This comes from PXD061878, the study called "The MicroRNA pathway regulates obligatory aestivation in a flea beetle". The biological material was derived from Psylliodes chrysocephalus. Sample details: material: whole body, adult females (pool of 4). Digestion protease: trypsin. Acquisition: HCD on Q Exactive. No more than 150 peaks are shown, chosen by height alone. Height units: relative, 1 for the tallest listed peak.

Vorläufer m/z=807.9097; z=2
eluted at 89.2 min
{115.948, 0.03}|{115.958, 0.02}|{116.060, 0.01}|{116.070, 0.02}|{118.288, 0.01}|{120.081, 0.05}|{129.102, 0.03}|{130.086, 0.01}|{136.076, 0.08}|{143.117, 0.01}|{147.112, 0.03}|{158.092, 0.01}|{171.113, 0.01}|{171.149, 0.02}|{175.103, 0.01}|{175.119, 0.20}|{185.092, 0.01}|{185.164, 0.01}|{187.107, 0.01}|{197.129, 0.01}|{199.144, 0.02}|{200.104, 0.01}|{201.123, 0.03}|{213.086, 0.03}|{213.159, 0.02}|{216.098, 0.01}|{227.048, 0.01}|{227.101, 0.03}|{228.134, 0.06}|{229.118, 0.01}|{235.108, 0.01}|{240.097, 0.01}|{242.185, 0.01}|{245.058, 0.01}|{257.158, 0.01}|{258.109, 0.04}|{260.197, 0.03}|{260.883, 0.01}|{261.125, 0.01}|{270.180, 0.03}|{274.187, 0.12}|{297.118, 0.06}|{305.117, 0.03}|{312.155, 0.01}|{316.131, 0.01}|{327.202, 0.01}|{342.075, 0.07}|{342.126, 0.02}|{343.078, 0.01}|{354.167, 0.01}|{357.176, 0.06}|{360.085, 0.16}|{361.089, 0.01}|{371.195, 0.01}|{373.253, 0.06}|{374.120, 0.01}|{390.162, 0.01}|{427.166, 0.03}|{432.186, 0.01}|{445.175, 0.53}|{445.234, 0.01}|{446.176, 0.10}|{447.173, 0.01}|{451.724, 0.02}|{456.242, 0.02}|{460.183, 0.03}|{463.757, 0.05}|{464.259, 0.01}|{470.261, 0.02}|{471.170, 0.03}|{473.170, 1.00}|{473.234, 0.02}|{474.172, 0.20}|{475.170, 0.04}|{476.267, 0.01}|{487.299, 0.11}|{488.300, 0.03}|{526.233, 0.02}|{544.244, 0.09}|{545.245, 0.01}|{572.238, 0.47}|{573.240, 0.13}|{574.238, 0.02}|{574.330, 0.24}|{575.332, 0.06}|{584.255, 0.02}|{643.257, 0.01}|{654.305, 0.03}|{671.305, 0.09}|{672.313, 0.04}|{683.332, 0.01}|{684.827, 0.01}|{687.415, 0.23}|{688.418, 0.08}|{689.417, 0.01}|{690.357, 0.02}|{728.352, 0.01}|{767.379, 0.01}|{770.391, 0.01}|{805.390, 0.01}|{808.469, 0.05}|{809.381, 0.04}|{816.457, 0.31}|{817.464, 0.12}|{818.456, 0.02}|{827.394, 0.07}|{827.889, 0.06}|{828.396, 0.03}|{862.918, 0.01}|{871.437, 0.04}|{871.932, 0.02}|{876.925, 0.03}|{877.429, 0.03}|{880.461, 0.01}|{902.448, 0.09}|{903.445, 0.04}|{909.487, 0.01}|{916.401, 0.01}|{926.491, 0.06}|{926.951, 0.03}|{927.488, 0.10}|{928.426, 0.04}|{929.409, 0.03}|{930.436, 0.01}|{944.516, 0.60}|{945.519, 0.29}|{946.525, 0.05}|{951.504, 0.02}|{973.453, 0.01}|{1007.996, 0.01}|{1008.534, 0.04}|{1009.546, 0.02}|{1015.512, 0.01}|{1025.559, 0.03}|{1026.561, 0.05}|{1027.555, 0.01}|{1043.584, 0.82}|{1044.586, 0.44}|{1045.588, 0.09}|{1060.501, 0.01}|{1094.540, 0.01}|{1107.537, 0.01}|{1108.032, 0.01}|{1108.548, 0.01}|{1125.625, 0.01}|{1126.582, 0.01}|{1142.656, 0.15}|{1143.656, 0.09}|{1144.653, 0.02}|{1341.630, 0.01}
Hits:
1. C[Pyro-carbamidomethyl]TDLVVQELSNVVR	0.75
Observed mass: 1613.805 Da
Assignments: {"158.092": "y1-NH3", "171.149": "int VV-CO", "175.119": "y1", "185.164": "int LV-CO", "199.144": "int VV", "201.123": "int LS", "213.159": "int LV", "227.048": "b2-H2O", "228.134": "int VQ", "229.118": "int DL", "240.097": "int QE-H2O", "245.058": "b2", "257.158": "y2-NH3", "258.109": "int QE", "274.187": "y2", "327.202": "int VVQ", "342.075": "b3-H2O", "343.078": "b3-H2O M+1", "357.176": "int VQE", "360.085": "b3", "361.089": "b3 M+1", "371.195": "int QEL", "373.253": "y3", "445.175": "a4", "446.176": "a4 M+1", "456.242": "int VVQE", "463.757": "y8-H2O++", "464.259": "y8-H2O++ M+1", "470.261": "int VQEL", "473.170": "b4", "474.172": "b4 M+1", "487.299": "y4", "488.300": "y4 M+1", "544.244": "a5", "545.245": "a5 M+1", "572.238": "b5", "573.240": "b5 M+1", "574.238": "b5 M+2", "574.330": "y5", "575.332": "y5 M+1", "671.305": "b6", "672.313": "b6 M+1", "687.415": "y6", "688.418": "y6 M+1", "689.417": "y6 M+2", "816.457": "y7", "817.464": "y7 M+1", "927.488": "y8-NH3", "944.516": "y8", "945.519": "y8 M+1", "946.525": "y8 M+2", "1026.561": "y9-NH3", "1043.584": "y9", "1044.586": "y9 M+1", "1045.588": "y9 M+2", "1125.625": "y10-NH3", "1142.656": "y10", "1143.656": "y10 M+1", "1144.653": "y10 M+2", "1341.630": "b12"}